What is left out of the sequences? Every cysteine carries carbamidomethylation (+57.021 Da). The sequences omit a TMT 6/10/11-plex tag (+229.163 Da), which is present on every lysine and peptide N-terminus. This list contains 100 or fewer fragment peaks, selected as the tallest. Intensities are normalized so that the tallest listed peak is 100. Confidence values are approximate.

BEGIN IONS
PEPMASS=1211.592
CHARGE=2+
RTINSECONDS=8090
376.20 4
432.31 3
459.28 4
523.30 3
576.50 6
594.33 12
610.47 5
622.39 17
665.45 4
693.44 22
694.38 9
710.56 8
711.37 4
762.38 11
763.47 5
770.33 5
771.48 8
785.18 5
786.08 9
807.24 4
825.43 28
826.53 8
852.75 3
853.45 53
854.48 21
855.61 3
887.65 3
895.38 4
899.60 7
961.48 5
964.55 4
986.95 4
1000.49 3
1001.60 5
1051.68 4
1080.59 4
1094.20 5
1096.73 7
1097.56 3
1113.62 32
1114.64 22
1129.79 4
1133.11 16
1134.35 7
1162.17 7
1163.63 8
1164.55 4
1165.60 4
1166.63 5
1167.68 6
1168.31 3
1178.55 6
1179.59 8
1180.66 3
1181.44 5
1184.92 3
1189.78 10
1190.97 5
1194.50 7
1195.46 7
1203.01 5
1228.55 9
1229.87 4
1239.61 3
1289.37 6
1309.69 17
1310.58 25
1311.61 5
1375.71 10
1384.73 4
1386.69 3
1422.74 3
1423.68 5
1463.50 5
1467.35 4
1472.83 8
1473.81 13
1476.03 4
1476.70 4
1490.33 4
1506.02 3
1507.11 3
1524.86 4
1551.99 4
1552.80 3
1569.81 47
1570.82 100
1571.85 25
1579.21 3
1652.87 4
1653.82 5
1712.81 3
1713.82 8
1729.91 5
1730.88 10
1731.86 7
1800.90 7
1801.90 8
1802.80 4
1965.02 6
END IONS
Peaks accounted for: [(376.20, "y1"), (523.30, "y2"), (610.47, "y3"), (770.33, "y4"), (899.60, "y5"), (1000.49, "y6"), (1113.62, "y7"), (1228.55, "y8"), (1375.71, "y9"), (1472.83, "y10"), (1569.81, "y11"), (1729.91, "y12"), (1800.90, "y13"), (459.28, "b2"), (622.39, "b3"), (693.44, "b4"), (853.45, "b5"), (1194.50, "b8"), (1309.69, "b9"), (1422.74, "b10"), (1652.87, "b12"), (1712.81, "y12-17"), (594.33, "a3"), (665.45, "a4"), (825.43, "a5"), (1166.63, "a8"), (694.38, "b4 M+1"), (854.48, "b5 M+1"), (1114.64, "y7 M+1"), (1653.82, "b12 M+1"), (1801.90, "y13 M+1")]
Best hit: TQYACPPFDLTECSFK
Confidence: firm, 99%
Other possibilities: none found
Modified residues: only the fixed ones
Monoisotopic mass: 2421.1751 Da
Matched intensity: 43%
Protein's organism: Homo sapiens
Order not fixed by the main ion series: T1-Q2

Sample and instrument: The sample analysed here came from Homo sapiens. Digest: trypsin. Fragmentation by CID; spectra measured on Orbitrap Fusion. Fragment m/z values are accurate only to about 0.5.